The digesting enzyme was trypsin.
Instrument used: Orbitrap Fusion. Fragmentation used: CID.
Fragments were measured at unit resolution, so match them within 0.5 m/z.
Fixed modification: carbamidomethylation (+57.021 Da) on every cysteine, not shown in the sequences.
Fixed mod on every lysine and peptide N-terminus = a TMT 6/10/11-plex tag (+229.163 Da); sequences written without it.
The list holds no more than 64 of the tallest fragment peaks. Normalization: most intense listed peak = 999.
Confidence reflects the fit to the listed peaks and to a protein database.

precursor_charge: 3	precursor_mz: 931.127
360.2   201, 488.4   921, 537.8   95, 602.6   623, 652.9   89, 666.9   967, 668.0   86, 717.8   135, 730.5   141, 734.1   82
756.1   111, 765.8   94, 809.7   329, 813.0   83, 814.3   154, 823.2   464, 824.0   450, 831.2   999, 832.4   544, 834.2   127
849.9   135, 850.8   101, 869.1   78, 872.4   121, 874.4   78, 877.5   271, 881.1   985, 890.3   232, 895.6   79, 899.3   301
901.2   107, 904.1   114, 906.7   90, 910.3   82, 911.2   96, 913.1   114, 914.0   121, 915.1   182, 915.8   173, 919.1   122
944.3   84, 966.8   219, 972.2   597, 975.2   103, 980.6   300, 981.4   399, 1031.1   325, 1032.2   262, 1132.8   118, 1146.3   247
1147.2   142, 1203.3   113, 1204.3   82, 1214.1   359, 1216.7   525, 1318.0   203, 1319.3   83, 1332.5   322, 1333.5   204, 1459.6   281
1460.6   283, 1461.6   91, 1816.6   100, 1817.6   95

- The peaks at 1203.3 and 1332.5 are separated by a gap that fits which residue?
  A gap of 129.2 fits glutamate (E), residue mass 129.0.

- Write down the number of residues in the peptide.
  23 residues in total.

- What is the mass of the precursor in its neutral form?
  2790.359 Da, which is the difference m/z − 1.00728 multiplied by 3.

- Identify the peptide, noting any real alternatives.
  SKEGDVEEPTDDSLPTTGDAGGR
P(correct): 99%

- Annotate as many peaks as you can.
  m/z 831.2: y9+
m/z 881.1: b12++
m/z 666.9: b8++
m/z 488.4: b5++
m/z 602.6: b7++
m/z 1216.7: b19++
m/z 823.2: b11++
m/z 981.4: b14++
m/z 1031.1: y11+
m/z 1332.5: b8+
m/z 1460.6: y15+ 13C
m/z 1459.6: y15+
m/z 1032.2: y11+ 13C
m/z 1146.3: y12+
m/z 966.8: y19++
m/z 1333.5: b8+ 13C
m/z 360.2: y4+
m/z 915.8: b13-NH3++ or b13-H2O++
m/z 814.3: b11-H2O++ or y9-NH3+
m/z 1147.2: y12+ 13C
m/z 730.5: y15++
m/z 872.4: b12-NH3++ or b12-H2O++
m/z 1203.3: b7+
m/z 975.2: b5+
m/z 1816.6: y18+
m/z 1817.6: y18+ 13C
m/z 537.8: b6++
m/z 765.8: b10++
m/z 944.3: y10+
m/z 1204.3: b7+ 13C
m/z 734.1: y8+